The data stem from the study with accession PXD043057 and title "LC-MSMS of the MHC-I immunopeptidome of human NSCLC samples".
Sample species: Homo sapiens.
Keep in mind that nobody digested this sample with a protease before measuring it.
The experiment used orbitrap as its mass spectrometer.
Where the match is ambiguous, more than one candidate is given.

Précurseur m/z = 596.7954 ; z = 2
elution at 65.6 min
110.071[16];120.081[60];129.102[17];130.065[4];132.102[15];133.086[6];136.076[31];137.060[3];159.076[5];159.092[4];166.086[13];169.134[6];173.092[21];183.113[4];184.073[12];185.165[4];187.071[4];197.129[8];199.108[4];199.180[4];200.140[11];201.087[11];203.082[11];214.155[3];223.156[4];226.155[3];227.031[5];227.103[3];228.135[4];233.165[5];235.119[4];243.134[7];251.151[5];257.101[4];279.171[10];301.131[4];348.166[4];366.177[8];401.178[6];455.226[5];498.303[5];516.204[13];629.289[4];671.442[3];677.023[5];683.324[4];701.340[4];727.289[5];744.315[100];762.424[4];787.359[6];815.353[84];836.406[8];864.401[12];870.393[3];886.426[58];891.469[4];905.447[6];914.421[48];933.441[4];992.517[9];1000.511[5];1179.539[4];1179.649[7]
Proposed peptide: REDDIDAVIF (very high, 99%)
Elemental formula: C52H81N13O19
Theoretical neutral mass: 1191.5772 Da
Error: -0.8 ppm
Taxon: Homo sapiens
Annotation:
120.08 → immonium F
159.08 → internal DA-CO
166.09 → y1
187.07 → internal DA
279.17 → y2
401.18 → b3
516.20 → b4
629.29 → b5
727.29 → b6-NH3
744.32 → b6
787.36 → a7
815.35 → b7
886.43 → a8
914.42 → b8